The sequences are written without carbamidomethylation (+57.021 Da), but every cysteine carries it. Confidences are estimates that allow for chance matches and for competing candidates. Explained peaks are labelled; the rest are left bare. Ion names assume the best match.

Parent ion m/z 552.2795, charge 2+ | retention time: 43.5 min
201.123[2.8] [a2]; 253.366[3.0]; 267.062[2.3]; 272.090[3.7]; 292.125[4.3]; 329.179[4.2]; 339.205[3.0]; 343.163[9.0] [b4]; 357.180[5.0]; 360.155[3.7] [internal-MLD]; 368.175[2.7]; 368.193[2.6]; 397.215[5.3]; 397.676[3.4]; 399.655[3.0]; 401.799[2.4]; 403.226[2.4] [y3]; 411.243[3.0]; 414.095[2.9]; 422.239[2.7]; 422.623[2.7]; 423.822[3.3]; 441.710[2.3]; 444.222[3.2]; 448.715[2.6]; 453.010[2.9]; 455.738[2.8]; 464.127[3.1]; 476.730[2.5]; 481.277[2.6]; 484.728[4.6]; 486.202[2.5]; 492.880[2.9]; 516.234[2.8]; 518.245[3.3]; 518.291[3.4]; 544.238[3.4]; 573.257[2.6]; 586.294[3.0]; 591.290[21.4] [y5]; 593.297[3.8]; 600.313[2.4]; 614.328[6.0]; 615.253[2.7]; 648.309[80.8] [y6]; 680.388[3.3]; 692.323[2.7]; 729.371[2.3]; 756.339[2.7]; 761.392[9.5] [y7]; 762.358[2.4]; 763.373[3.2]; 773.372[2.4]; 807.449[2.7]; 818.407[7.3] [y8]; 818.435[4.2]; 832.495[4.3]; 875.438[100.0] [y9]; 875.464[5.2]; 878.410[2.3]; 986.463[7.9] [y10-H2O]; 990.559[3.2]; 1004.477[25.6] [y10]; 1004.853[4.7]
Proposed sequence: VEGGLGGMLDR
Reliability: 0.99
Formula: C45H78N14O16S | Theoretical neutral mass: 1102.5441 Da | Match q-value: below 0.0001 | Stretches of unproven order: G7-M8, L9-R11

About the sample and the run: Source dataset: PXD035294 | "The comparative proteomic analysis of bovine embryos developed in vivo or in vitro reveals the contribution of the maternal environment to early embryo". Sample organism: Bos taurus. Conditions of this sample: material: pool of 4 embryos; time: 4-6 cell stage. Protein digestion was performed with trypsin. The instrument used was timsTOF.